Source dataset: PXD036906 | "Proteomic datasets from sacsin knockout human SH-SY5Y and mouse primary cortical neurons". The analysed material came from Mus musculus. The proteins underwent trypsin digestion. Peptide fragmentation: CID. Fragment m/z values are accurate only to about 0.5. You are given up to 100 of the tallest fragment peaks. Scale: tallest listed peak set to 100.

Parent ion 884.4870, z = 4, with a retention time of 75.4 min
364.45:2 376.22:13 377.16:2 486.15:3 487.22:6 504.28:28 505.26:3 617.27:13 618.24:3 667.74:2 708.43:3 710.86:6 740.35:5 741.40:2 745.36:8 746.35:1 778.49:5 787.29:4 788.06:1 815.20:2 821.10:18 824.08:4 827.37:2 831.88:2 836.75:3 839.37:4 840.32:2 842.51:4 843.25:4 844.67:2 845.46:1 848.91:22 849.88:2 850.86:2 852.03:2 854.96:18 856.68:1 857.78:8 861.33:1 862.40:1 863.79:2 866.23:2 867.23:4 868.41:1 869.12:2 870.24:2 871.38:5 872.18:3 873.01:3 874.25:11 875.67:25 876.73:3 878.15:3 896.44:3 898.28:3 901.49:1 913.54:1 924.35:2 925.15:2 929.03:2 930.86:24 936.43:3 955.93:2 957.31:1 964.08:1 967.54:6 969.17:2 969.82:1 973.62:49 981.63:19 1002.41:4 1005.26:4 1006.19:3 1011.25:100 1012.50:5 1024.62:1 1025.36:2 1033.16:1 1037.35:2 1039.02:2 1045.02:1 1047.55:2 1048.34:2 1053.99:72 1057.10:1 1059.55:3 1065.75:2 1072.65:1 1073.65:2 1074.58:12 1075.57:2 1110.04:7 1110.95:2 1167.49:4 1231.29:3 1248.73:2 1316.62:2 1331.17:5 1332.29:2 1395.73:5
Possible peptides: {"[TMT6plex]-QGTLHVGDEIREINGISVANQTVEQLQK[TMT6plex]": 0.99}
Calculated mass: 3533.9208 Da; Error: -0.5 ppm; Intensity explained: 67%; Backbone bonds with an ion: 10 of 27; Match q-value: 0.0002; Protein's organism: Mus musculus; Observed mass: 3533.919 Da; Order not shown by the fragments: Q1-N14, G15-I16, S17-A19, N20-Q21
Fragment matches: 1011.25 [b26+++], 1053.99 [b27+++], 973.62 [y6], 504.28 [y2], 930.86 [b24+++], 848.91 [b22-H2O+++], 981.63 [b16++], 821.10 [b21+++], 854.96 [b22+++], 617.27 [y3], 376.22 [y1], 1074.58 [y7], 874.25 [y5], 745.36 [y4], 1110.04 [b19++], 1395.73 [b24++], 1331.17 [b23++], 618.24 [y3 iso1], 896.44 [b14++], 505.26 [y2 iso1], 1231.29 [b21++], 1075.57 [y7 iso1], 377.16 [y1 iso1], 746.35 [y4 iso1]